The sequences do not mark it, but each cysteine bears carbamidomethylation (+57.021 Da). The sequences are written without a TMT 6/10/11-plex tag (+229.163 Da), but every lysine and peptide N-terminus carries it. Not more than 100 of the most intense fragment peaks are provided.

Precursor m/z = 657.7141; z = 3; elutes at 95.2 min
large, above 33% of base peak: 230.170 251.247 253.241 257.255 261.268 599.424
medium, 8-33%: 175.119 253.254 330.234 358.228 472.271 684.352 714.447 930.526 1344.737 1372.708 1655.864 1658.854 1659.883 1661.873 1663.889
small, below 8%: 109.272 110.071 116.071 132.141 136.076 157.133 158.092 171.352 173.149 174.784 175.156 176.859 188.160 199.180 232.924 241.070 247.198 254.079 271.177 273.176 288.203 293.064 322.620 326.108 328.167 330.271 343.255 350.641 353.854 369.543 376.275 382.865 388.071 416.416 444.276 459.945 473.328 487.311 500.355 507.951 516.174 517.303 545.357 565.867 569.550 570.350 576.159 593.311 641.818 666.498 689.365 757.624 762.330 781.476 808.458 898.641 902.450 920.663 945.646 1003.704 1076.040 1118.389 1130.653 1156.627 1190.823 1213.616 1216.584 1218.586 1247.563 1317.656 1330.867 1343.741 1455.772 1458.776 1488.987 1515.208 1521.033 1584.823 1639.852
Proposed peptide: QNPDKSEDVVLIR - 99%
Mods: only the fixed ones; Elemental formula: C80[13C]8H149N21[15N]2O27; Calculated mass: 1970.1202 Da; Order not shown by the fragments: P3-D4, S6-E7, V10-L11
Fragment annotation: 158.092 y1-NH3, 175.119 y1, 230.170 cleaved tag, 271.177 y2-NH3, 288.203 y2, 330.234 a1, 358.228 b1, 444.276 a2, 472.271 b2, 500.355 y4, 599.424 y5, 684.352 b4, 714.447 y6, 930.526 y8, 1372.708 b8

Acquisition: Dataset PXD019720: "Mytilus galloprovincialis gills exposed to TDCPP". Derived from Mytilus galloprovincialis. Sample conditions: run type: fraction series; material: gills; mixed conditions: control, solvent control (acetone) and TDCPP 10 µg/L at 7 and 28 days; extract: high pH reversed-phase peptide fraction; fraction: fraction 3. Proteolysis: trypsin. What were the spectra measured on? LTQ Orbitrap Elite.